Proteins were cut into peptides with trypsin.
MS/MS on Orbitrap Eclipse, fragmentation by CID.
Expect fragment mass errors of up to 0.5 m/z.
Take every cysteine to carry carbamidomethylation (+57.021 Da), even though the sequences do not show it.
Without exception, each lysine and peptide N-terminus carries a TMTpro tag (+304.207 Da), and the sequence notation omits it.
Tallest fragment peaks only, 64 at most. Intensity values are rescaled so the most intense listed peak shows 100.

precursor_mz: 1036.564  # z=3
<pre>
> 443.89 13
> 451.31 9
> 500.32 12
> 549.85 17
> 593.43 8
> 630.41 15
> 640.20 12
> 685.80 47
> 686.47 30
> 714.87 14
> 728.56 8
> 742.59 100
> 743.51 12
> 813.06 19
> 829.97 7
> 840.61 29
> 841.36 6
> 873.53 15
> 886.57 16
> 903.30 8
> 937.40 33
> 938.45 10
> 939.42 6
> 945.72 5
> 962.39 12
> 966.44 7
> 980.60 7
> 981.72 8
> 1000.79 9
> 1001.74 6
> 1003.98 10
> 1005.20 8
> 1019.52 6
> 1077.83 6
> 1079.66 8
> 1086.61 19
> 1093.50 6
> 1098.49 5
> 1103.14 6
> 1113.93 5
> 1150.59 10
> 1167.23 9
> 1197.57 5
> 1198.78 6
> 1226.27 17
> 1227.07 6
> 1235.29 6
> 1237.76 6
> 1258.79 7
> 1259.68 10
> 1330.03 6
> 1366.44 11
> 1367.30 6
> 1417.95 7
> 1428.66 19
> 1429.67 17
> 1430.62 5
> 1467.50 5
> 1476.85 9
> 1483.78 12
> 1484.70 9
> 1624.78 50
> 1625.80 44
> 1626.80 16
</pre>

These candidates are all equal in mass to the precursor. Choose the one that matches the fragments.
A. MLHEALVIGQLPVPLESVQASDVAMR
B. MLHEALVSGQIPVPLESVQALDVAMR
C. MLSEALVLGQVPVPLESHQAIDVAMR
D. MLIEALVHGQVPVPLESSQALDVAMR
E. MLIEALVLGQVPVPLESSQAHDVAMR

(B)

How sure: confident
Ion assignments: y8 (903.30), y13 (1428.66), y13 2+ (714.87), y15 (1624.78), y15 2+ (813.06), y18 2+ (962.39), b3 (686.47), b5 (886.57), b5 2+ (443.89), b6 2+ (500.32), b7 (1098.49), b7 2+ (549.85), b8 2+ (593.43), b10 2+ (685.80), b11 (1483.78), b11 2+ (742.59), b13 2+ (840.61), b15 2+ (945.72), b19 2+ (1167.23), b21 2+ (1259.68), b23 2+ (1366.44), b25 2+ (1467.50), y13 M+1 (1429.67), b11 M+1 (1484.70), y15 M+1 (1625.80)